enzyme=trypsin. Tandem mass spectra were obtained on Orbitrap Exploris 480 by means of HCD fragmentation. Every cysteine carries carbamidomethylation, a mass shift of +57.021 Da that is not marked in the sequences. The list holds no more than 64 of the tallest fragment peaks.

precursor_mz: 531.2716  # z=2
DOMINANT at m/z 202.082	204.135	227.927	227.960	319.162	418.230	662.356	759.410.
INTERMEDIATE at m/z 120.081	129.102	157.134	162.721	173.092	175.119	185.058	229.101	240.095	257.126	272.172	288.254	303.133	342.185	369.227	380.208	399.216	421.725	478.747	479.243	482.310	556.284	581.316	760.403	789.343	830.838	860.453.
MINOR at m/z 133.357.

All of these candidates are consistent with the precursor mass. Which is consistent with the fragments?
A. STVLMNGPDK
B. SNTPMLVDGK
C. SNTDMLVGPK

The answer is B. Matched ions (b and y): 0 for A, 9 for B and 5 for C.

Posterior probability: 99%
Identified fragments:
| m/z | ion |
|---|---|
| 129.102 | y1-H2O |
| 185.058 | b2-NH3 |
| 202.082 | b2 |
| 204.135 | y2 |
| 229.101 | PM internal |
| 303.133 | b3 |
| 319.162 | y3 |
| 342.185 | PML internal |
| 380.208 | y7^2 |
| 418.230 | y4 |
| 421.725 | y8-H2O^2 |
| 478.747 | y9-H2O^2 |
| 479.243 | y9-NH3^2 |
| 556.284 | PMLVD internal |
| 662.356 | y6 |
| 759.410 | y7 |
| 860.453 | y8 |